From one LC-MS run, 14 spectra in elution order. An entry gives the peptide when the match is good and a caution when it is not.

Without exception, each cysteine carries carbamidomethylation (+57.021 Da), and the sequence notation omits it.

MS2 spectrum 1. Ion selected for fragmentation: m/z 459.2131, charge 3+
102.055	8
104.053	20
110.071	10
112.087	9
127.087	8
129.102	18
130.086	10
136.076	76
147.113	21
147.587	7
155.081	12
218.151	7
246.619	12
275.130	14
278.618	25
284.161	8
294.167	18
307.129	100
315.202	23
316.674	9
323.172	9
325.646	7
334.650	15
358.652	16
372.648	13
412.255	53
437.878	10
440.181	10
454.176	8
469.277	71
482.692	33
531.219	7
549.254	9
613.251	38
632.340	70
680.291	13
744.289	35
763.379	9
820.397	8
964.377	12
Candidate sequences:
- RHM(ox)DGMYGPPAK (almost certain)
Modifications: oxidation on M3
Elemental formula: C58H90N18O17S2
Precursor mass error: +0.1 ppm
Explained intensity: 89%
Bonds covered: 9 of 11
Residues the ladder does not order: R1-H2, M3-D4
Peak labels:
102.055	8 = ?
104.053	20 = imm M
110.071	10 = imm H
112.087	9 = imm R-NH3
127.087	8 = int GP-CO
129.102	18 = y_1-H2O+
130.086	10 = y_1-NH3+
136.076	76 = imm Y
147.113	21 = y_1+
147.587	7 = b_2++
155.081	12 = int GP
218.151	7 = y_2+
246.619	12 = ?
275.130	14 = ?
278.618	25 = b_4++
284.161	8 = ?
294.167	18 = b_2+
307.129	100 = b_5++
315.202	23 = y_3+
316.674	9 = y_6++
323.172	9 = int GPPA
325.646	7 = ?
334.650	15 = ?
358.652	16 = ?
372.648	13 = b_6++
412.255	53 = y_4+
437.878	10 = prec-CH4SO+++
440.181	10 = ?
454.176	8 = b_7++
469.277	71 = y_5+
482.692	33 = b_8++
531.219	7 = b_9++
549.254	9 = b_5-CH4SO+
613.251	38 = b_5+
632.340	70 = y_6+
680.291	13 = b_6-CH4SO+
744.289	35 = b_6+
763.379	9 = y_7+
820.397	8 = y_8+
964.377	12 = b_8+

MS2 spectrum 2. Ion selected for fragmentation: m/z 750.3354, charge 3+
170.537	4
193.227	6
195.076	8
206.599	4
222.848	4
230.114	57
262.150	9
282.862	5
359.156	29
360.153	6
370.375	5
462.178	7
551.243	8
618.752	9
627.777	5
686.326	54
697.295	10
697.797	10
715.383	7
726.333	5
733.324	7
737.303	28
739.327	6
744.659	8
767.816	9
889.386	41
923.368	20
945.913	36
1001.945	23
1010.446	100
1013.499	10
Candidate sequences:
- TQEISRPNSPSEGEGESSDSR (highly likely)
Modifications: none
Elemental formula: C87H141N29O41
Precursor mass error: +0.2 ppm
Explained intensity: 62%
Bonds covered: 9 of 20
Residues the ladder does not order: T1-Q2, S5-R6, P7-S9, P10-E12, G13-E14, G15-E16, S17-D19, S20-R21
Peak labels:
170.537	4 = ?
193.227	6 = ?
195.076	8 = ?
206.599	4 = ?
222.848	4 = ?
230.114	57 = b_2+
262.150	9 = y_2+
282.862	5 = ?
359.156	29 = b_3+
360.153	6 = y_3-NH3+
370.375	5 = ?
462.178	7 = ?
551.243	8 = y_5+
618.752	9 = y_12++
627.777	5 = ?
686.326	54 = ?
697.295	10 = ?
697.797	10 = ?
715.383	7 = ?
726.333	5 = ?
733.324	7 = ?
737.303	28 = y_7+
739.327	6 = ?
744.659	8 = prec-NH3+++
767.816	9 = y_15++
889.386	41 = y_17++
923.368	20 = y_9+
945.913	36 = ?
1001.945	23 = ?
1010.446	100 = y_19++
1013.499	10 = b_9+

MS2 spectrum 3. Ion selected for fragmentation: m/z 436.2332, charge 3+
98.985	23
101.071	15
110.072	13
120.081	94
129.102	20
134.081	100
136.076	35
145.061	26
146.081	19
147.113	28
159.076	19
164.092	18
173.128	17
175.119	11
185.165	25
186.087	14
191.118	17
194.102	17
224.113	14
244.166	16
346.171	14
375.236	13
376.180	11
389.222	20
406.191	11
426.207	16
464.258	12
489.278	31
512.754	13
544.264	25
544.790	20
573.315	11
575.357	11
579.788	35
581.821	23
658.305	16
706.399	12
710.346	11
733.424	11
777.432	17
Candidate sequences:
- (carb)-TGQSLATLHAHK (highly likely)
Modifications: carbamylation on the N-terminus
Elemental formula: C55H91N19O18
Precursor mass error: -0.9 ppm
Explained intensity: 26%
Bonds covered: 5 of 11
Residues the ladder does not order: G2-Q3, S4-L5, T7-H11
Peak labels:
98.985	23 = ?
101.071	15 = imm Q
110.072	13 = imm H
120.081	94 = ?
129.102	20 = y_1-H2O+
134.081	100 = ?
136.076	35 = ?
145.061	26 = b_1+
146.081	19 = ?
147.113	28 = y_1+
159.076	19 = ?
164.092	18 = ?
173.128	17 = ?
175.119	11 = ?
185.165	25 = ?
186.087	14 = ?
191.118	17 = ?
194.102	17 = ?
224.113	14 = ?
244.166	16 = ?
346.171	14 = ?
375.236	13 = ?
376.180	11 = ?
389.222	20 = y_7++
406.191	11 = ?
426.207	16 = ?
464.258	12 = ?
489.278	31 = y_9++
512.754	13 = ?
544.264	25 = ?
544.790	20 = y_10-NH3++
573.315	11 = ?
575.357	11 = ?
579.788	35 = ?
581.821	23 = y_11++
658.305	16 = ?
706.399	12 = y_6+
710.346	11 = ?
733.424	11 = ?
777.432	17 = y_7+

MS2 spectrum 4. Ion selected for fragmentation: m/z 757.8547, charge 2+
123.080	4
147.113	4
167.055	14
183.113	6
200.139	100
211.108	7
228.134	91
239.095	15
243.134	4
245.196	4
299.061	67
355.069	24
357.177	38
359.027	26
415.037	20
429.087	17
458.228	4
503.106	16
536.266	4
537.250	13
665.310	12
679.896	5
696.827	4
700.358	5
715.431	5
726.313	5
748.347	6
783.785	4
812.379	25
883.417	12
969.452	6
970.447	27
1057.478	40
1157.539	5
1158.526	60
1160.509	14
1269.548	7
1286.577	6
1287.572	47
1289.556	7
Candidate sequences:
- NLETSSAFQSSSQ(deam)K (more likely than not)
- NLETSSAFQ(deam)SSSQK (less likely)
The site of the modification is ambiguous.
Peak labels for the first candidate:
123.080	4 = ?
147.113	4 = y_1+
167.055	14 = ?
183.113	6 = ?
200.139	100 = a_2+
211.108	7 = b_2-NH3+
228.134	91 = b_2+
239.095	15 = ?
243.134	4 = int LE
245.196	4 = ?
299.061	67 = ?
355.069	24 = ?
357.177	38 = b_3+
359.027	26 = ?
415.037	20 = ?
429.087	17 = ?
458.228	4 = b_4+
503.106	16 = ?
536.266	4 = ?
537.250	13 = y_5+
665.310	12 = y_6+
679.896	5 = ?
696.827	4 = ?
700.358	5 = ?
715.431	5 = ?
726.313	5 = ?
748.347	6 = ?
783.785	4 = ?
812.379	25 = y_7+
883.417	12 = y_8+
969.452	6 = ?
970.447	27 = y_9+
1057.478	40 = y_10+
1157.539	5 = ?
1158.526	60 = y_11+
1160.509	14 = ?
1269.548	7 = y_12-H2O+
1286.577	6 = ?
1287.572	47 = y_12+
1289.556	7 = ?

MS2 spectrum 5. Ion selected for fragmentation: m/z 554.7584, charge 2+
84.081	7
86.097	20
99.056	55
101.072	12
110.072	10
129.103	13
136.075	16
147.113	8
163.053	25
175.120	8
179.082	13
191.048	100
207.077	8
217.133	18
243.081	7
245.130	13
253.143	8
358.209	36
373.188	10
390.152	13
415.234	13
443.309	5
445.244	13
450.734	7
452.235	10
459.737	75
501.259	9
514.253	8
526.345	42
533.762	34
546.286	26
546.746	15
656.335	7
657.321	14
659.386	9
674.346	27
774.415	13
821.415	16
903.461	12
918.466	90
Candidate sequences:
- (carb)-M(ox)PFQTSPGGK (almost certain)
Modifications: carbamylation on the N-terminus and oxidation on M1
Elemental formula: C47H73N13O16S
Precursor mass error: +0.3 ppm
Explained intensity: 61%
Bonds covered: 7 of 9
Residues the ladder does not order: P7-G9
Peak labels:
84.081	7 = imm K-NH3
86.097	20 = ?
99.056	55 = ?
101.072	12 = imm Q
110.072	10 = ?
129.103	13 = y_1-H2O+
136.075	16 = ?
147.113	8 = y_1+
163.053	25 = a_1+
175.120	8 = ?
179.082	13 = ?
191.048	100 = b_1+
207.077	8 = ?
217.133	18 = int PF-CO
243.081	7 = ?
245.130	13 = int PF
253.143	8 = ?
358.209	36 = y_4+
373.188	10 = int PFQ
390.152	13 = ?
415.234	13 = ?
443.309	5 = ?
445.244	13 = y_5+
450.734	7 = y_9-H2O++
452.235	10 = ?
459.737	75 = y_9++
501.259	9 = ?
514.253	8 = ?
526.345	42 = ?
533.762	34 = ?
546.286	26 = y_6+
546.746	15 = ?
656.335	7 = y_7-H2O+
657.321	14 = y_7-NH3+
659.386	9 = ?
674.346	27 = y_7+
774.415	13 = ?
821.415	16 = y_8+
903.461	12 = ?
918.466	90 = y_9+

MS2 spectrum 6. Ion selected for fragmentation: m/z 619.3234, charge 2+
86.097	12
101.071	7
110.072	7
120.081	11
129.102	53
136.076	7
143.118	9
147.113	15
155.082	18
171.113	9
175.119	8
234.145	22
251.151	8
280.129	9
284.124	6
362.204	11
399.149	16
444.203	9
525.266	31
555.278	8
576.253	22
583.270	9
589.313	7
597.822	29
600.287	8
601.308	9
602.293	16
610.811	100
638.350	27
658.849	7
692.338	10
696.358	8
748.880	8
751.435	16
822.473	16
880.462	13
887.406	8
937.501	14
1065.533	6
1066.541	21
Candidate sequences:
- (carb)-KEDALLYQSK (almost certain)
Modifications: carbamylation on the N-terminus
Elemental formula: C54H88N14O19
Precursor mass error: -2.2 ppm
Explained intensity: 62%
Bonds covered: 9 of 9
Residues the ladder does not order: none
Peak labels:
86.097	12 = imm L/I
101.071	7 = imm Q
110.072	7 = ?
120.081	11 = ?
129.102	53 = y_1-H2O+
136.076	7 = imm Y
143.118	9 = ?
147.113	15 = y_1+
155.082	18 = ?
171.113	9 = ?
175.119	8 = ?
234.145	22 = y_2+
251.151	8 = ?
280.129	9 = ?
284.124	6 = b_2-NH3+
362.204	11 = y_3+
399.149	16 = b_3-NH3+
444.203	9 = ?
525.266	31 = y_4+
555.278	8 = ?
576.253	22 = ?
583.270	9 = b_5-NH3+
589.313	7 = ?
597.822	29 = ?
600.287	8 = ?
601.308	9 = ?
602.293	16 = ?
610.811	100 = prec-NH3++
638.350	27 = y_5+
658.849	7 = ?
692.338	10 = ?
696.358	8 = b_6-NH3+
748.880	8 = ?
751.435	16 = y_6+
822.473	16 = y_7+
880.462	13 = ?
887.406	8 = ?
937.501	14 = y_8+
1065.533	6 = ?
1066.541	21 = y_9+

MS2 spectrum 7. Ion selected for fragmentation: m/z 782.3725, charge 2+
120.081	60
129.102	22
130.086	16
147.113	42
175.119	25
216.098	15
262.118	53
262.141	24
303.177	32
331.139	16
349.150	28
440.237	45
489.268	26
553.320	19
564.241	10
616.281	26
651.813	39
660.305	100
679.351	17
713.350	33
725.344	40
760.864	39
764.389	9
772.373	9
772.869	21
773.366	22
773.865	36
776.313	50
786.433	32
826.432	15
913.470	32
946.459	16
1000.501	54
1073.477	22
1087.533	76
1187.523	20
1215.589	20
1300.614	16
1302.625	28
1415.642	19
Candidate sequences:
- (carb)-AFSQSSSLCIHQR (almost certain)
Modifications: carbamylation on the N-terminus
Elemental formula: C64H102N22O22S
Precursor mass error: +2.9 ppm
Explained intensity: 57%
Bonds covered: 12 of 12
Residues the ladder does not order: none
Peak labels:
120.081	60 = imm F
129.102	22 = ?
130.086	16 = ?
147.113	42 = ?
175.119	25 = y_1+
216.098	15 = int SQ
262.118	53 = b_2+
262.141	24 = ?
303.177	32 = y_2+
331.139	16 = b_3-H2O+
349.150	28 = b_3+
440.237	45 = y_3+
489.268	26 = ?
553.320	19 = y_4+
564.241	10 = b_5+
616.281	26 = ?
651.813	39 = y_11++
660.305	100 = ?
679.351	17 = ?
713.350	33 = y_5+
725.344	40 = y_12++
760.864	39 = ?
764.389	9 = ?
772.373	9 = ?
772.869	21 = ?
773.366	22 = prec-H2O++
773.865	36 = prec-NH3++
776.313	50 = ?
786.433	32 = ?
826.432	15 = y_6+
913.470	32 = y_7+
946.459	16 = ?
1000.501	54 = y_8+
1073.477	22 = ?
1087.533	76 = y_9+
1187.523	20 = ?
1215.589	20 = y_10+
1300.614	16 = ?
1302.625	28 = y_11+
1415.642	19 = ?

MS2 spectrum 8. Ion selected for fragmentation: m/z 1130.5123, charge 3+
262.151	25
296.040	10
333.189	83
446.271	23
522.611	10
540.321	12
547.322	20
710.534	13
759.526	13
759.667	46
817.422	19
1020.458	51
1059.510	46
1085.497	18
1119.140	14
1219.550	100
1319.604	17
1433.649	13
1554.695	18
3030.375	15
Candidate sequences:
- KFDEGENSLGQNSFSTTNNVCNQNQEIASR at M+1 (highly likely)
Modifications: only the fixed ones
Elemental formula: C137H214N44O55S
Explained intensity: 67%
Bonds covered: 8 of 29
Residues the ladder does not order: K1-L9, G10-N12, S13-V20, N22-Q23, N24-E26, S29-R30
Peak labels:
262.151	25 = y_2+
296.040	10 = ?
333.189	83 = y_3+
446.271	23 = y_4+
522.611	10 = ?
540.321	12 = ?
547.322	20 = ?
710.534	13 = ?
759.526	13 = ?
759.667	46 = ?
817.422	19 = y_7+
1020.458	51 = b_9+
1059.510	46 = y_9+
1085.497	18 = b_20++
1119.140	14 = ?
1219.550	100 = y_10+
1319.604	17 = b_12+
1433.649	13 = ?
1554.695	18 = ?
3030.375	15 = ?

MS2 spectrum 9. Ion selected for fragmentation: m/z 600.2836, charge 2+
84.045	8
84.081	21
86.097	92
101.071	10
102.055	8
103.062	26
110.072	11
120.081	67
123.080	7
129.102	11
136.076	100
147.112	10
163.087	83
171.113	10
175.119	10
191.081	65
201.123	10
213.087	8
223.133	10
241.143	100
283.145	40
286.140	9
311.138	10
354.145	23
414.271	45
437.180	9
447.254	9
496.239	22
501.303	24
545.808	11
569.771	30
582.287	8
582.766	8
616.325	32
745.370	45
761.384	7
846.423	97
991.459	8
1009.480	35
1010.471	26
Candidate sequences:
- (carb)-FYTEDSPGLK (almost certain)
Modifications: carbamylation on the N-terminus
Elemental formula: C54H78N12O19
Precursor mass error: +1.7 ppm
Explained intensity: 69%
Bonds covered: 7 of 9
Residues the ladder does not order: P7-L9
Peak labels:
84.045	8 = imm E-H2O
84.081	21 = imm K-NH3
86.097	92 = imm L/I
101.071	10 = ?
102.055	8 = imm E
103.062	26 = ?
110.072	11 = ?
120.081	67 = imm F
123.080	7 = ?
129.102	11 = y_1-H2O+
136.076	100 = imm Y
147.112	10 = y_1+
163.087	83 = a_1+
171.113	10 = int GL
175.119	10 = ?
191.081	65 = b_1+
201.123	10 = ?
213.087	8 = ?
223.133	10 = ?
241.143	100 = ?
283.145	40 = ?
286.140	9 = ?
311.138	10 = ?
354.145	23 = b_2+
414.271	45 = y_4+
437.180	9 = b_3-H2O+
447.254	9 = ?
496.239	22 = y_9-H2O++
501.303	24 = y_5+
545.808	11 = ?
569.771	30 = ?
582.287	8 = ?
582.766	8 = ?
616.325	32 = y_6+
745.370	45 = y_7+
761.384	7 = ?
846.423	97 = y_8+
991.459	8 = ?
1009.480	35 = y_9+
1010.471	26 = ?

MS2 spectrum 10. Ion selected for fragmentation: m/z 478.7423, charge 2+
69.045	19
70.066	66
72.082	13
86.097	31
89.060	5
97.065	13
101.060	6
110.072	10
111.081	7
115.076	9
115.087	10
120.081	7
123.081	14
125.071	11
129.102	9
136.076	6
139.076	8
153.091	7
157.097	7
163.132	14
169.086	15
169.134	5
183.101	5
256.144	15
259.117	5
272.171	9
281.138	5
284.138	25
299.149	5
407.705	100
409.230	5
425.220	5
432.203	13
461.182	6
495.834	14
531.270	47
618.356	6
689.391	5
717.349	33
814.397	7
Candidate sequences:
- (carb)-VPWVCPR (almost certain)
Modifications: carbamylation on the N-terminus
Elemental formula: C43H65N13O10S
Precursor mass error: +0.3 ppm
Explained intensity: 56%
Bonds covered: 5 of 6
Residues the ladder does not order: P6-R7
Peak labels:
69.045	19 = ?
70.066	66 = imm P
72.082	13 = imm V
86.097	31 = ?
89.060	5 = ?
97.065	13 = ?
101.060	6 = ?
110.072	10 = ?
111.081	7 = ?
115.076	9 = ?
115.087	10 = a_1+
120.081	7 = ?
123.081	14 = ?
125.071	11 = ?
129.102	9 = ?
136.076	6 = ?
139.076	8 = ?
153.091	7 = ?
157.097	7 = ?
163.132	14 = ?
169.086	15 = ?
169.134	5 = ?
183.101	5 = ?
256.144	15 = int PW-CO
259.117	5 = ?
272.171	9 = y_2+
281.138	5 = ?
284.138	25 = int PW
299.149	5 = ?
407.705	100 = y_6++
409.230	5 = ?
425.220	5 = ?
432.203	13 = y_3+
461.182	6 = ?
495.834	14 = ?
531.270	47 = y_4+
618.356	6 = ?
689.391	5 = ?
717.349	33 = y_5+
814.397	7 = y_6+

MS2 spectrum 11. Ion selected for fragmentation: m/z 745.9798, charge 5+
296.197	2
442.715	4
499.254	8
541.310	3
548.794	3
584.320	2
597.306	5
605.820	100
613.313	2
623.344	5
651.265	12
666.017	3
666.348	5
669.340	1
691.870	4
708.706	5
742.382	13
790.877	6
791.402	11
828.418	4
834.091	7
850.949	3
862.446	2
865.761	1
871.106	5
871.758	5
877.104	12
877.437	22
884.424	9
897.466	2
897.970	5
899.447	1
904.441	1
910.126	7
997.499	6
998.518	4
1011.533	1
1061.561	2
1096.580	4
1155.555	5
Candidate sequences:
- ARTEPGGSQLVEQFTQQDLEDGRLGLEVGRPEGR at M+1 (highly likely)
Modifications: none
Elemental formula: C156H254N50O56
Explained intensity: 43%
Bonds covered: 9 of 33
Residues the ladder does not order: A1-G7, S8-Q9, Q17-R34
Peak labels:
296.197	2 = ?
442.715	4 = b_9++
499.254	8 = b_10++
541.310	3 = ?
548.794	3 = b_11++
584.320	2 = ?
597.306	5 = y_5-NH3+
605.820	100 = ?
613.313	2 = b_12++
623.344	5 = ?
651.265	12 = ?
666.017	3 = y_18+++
666.348	5 = y_18+++ iso1
669.340	1 = b_7+
691.870	4 = ?
708.706	5 = y_19+++
742.382	13 = y_20+++
790.877	6 = ?
791.402	11 = y_21+++
828.418	4 = ?
834.091	7 = y_22+++
850.949	3 = ?
862.446	2 = ?
865.761	1 = ?
871.106	5 = ?
871.758	5 = ?
877.104	12 = y_23+++
877.437	22 = y_23+++ iso1
884.424	9 = b_9+
897.466	2 = ?
897.970	5 = ?
899.447	1 = ?
904.441	1 = ?
910.126	7 = y_24+++
997.499	6 = b_10+
998.518	4 = y_18++
1011.533	1 = ?
1061.561	2 = ?
1096.580	4 = b_11+
1155.555	5 = ?

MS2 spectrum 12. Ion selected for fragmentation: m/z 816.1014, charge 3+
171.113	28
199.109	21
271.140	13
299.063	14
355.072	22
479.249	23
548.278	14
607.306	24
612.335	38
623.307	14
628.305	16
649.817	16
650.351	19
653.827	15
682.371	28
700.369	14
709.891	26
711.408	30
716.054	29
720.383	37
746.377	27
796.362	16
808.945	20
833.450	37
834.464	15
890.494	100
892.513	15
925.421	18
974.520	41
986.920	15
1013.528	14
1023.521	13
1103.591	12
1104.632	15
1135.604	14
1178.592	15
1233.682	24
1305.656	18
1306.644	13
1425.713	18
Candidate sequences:
- PSGSLGIVSNNSVETIGLLQSTSGK at M+1 (highly likely)
Modifications: none
Elemental formula: C103H177N29O39
Explained intensity: 34%
Bonds covered: 8 of 24
Residues the ladder does not order: P1-I7, S9-V13, T15-I16, G17-L18, S21-K25
Peak labels:
171.113	28 = ?
199.109	21 = ?
271.140	13 = ?
299.063	14 = ?
355.072	22 = ?
479.249	23 = y_5+
548.278	14 = ?
607.306	24 = y_6+
612.335	38 = b_7+
623.307	14 = ?
628.305	16 = ?
649.817	16 = ?
650.351	19 = ?
653.827	15 = ?
682.371	28 = ?
700.369	14 = ?
709.891	26 = ?
711.408	30 = b_8+
716.054	29 = ?
720.383	37 = y_7+
746.377	27 = ?
796.362	16 = ?
808.945	20 = ?
833.450	37 = ?
834.464	15 = ?
890.494	100 = y_9+
892.513	15 = ?
925.421	18 = ?
974.520	41 = ?
986.920	15 = ?
1013.528	14 = ?
1023.521	13 = ?
1103.591	12 = ?
1104.632	15 = y_11+
1135.604	14 = ?
1178.592	15 = ?
1233.682	24 = y_12+
1305.656	18 = ?
1306.644	13 = ?
1425.713	18 = b_15-NH3+

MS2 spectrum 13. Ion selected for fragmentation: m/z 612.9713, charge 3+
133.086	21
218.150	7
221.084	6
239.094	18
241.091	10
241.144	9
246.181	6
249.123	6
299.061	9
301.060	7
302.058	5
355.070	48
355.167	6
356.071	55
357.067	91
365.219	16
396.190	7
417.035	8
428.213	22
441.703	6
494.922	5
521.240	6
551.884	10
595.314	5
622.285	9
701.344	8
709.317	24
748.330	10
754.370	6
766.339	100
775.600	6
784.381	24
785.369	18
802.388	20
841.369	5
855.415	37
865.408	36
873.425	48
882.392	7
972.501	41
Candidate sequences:
- (carb)-M(ox)LHFLTAVVGSTCDVK (almost certain)
Modifications: carbamylation on the N-terminus and oxidation on M1
Elemental formula: C79H129N21O25S2
Precursor mass error: +0.6 ppm
Explained intensity: 50%
Bonds covered: 9 of 15
Residues the ladder does not order: M1-L5, C13-D14, V15-K16
Peak labels:
133.086	21 = ?
218.150	7 = ?
221.084	6 = ?
239.094	18 = ?
241.091	10 = ?
241.144	9 = ?
246.181	6 = y_2+
249.123	6 = ?
299.061	9 = ?
301.060	7 = ?
302.058	5 = ?
355.070	48 = ?
355.167	6 = y_6++
356.071	55 = ?
357.067	91 = ?
365.219	16 = ?
396.190	7 = ?
417.035	8 = ?
428.213	22 = b_7-H2O++
441.703	6 = ?
494.922	5 = ?
521.240	6 = y_4+
551.884	10 = ?
595.314	5 = ?
622.285	9 = y_5+
701.344	8 = b_5+
709.317	24 = y_6+
748.330	10 = y_7-H2O+
754.370	6 = ?
766.339	100 = y_7+
775.600	6 = ?
784.381	24 = b_6-H2O+
785.369	18 = ?
802.388	20 = b_6+
841.369	5 = ?
855.415	37 = b_7-H2O+
865.408	36 = y_8+
873.425	48 = b_7+
882.392	7 = ?
972.501	41 = b_8+

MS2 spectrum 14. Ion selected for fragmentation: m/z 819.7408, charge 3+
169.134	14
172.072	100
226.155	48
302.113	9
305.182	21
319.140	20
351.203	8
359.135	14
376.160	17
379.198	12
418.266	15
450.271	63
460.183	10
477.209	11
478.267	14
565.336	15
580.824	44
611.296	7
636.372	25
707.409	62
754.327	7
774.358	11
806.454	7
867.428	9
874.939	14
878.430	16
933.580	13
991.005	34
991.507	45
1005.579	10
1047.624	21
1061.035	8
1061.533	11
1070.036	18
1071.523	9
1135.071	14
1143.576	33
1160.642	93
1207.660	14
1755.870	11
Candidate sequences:
- (carb)-QFGTPKPCQYCNIIAAFIGTK (almost certain)
Modifications: carbamylation on the N-terminus
Elemental formula: C110H169N29O31S2
Precursor mass error: +1.0 ppm
Explained intensity: 67%
Bonds covered: 13 of 20
Residues the ladder does not order: P5-K6, P7-Y10, G19-K21
Peak labels:
169.134	14 = ?
172.072	100 = b_1+
226.155	48 = int PK
302.113	9 = b_2-NH3+
305.182	21 = y_3+
319.140	20 = b_2+
351.203	8 = ?
359.135	14 = b_3-NH3+
376.160	17 = b_3+
379.198	12 = ?
418.266	15 = y_4+
450.271	63 = ?
460.183	10 = b_4-NH3+
477.209	11 = b_4+
478.267	14 = ?
565.336	15 = y_5+
580.824	44 = ?
611.296	7 = int PKPCQ
636.372	25 = y_6+
707.409	62 = y_7+
754.327	7 = ?
774.358	11 = int PKPCQY
806.454	7 = ?
867.428	9 = ?
874.939	14 = ?
878.430	16 = y_15++
933.580	13 = y_9+
991.005	34 = y_17++
991.507	45 = y_17++ iso1
1005.579	10 = ?
1047.624	21 = y_10+
1061.035	8 = y_19-H2O++
1061.533	11 = y_19-NH3++
1070.036	18 = y_19++
1071.523	9 = ?
1135.071	14 = y_20-NH3++
1143.576	33 = y_20++
1160.642	93 = ?
1207.660	14 = y_11+
1755.870	11 = y_15+

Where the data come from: Sample from Homo sapiens. Conditions of this sample: strain: U2OS; extract: His10-SUMO-2 conjugate purification (denaturing). Protease: trypsin. Fragmentation was carried out by HCD.